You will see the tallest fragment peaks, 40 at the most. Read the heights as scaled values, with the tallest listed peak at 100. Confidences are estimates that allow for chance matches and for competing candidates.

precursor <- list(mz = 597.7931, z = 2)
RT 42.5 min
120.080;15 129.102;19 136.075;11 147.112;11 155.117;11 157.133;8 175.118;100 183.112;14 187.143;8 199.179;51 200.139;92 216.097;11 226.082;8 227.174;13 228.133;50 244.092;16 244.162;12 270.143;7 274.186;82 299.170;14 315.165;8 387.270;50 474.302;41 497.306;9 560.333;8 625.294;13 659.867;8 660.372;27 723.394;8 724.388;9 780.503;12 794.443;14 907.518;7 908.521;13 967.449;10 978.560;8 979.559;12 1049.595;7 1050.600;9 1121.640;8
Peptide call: NLAGDVC(triox)SIVR (90%)
Modifications: trioxidation on C7
Matched intensity: 56%
From protein: SWI/SNF complex subunit SMARCC2 (swsn-1, H8ESF3)
Protein positions: 148-158
Neutral mass: 1193.572 Da
Stretches of unproven order: N1-L2, G4-V6
Annotated peaks: y1 at 175.118 | a2 at 200.139 | b2 at 228.133 | internal AGD at 244.092 | y2 at 274.186 | b3 at 299.170 | y3 at 387.270 | y4 at 474.302 | y5 at 625.294 | y9 at 967.449

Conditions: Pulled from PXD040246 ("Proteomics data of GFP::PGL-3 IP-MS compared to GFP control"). The material is from Caenorhabditis elegans. Conditions of this sample: material: embryos; treatment: heat stress (26 °C); extract: GFP-Trap immunoprecipitation. Cleavage enzyme: trypsin. The instrument was Orbitrap Exploris 480, and the fragmentation method was HCD.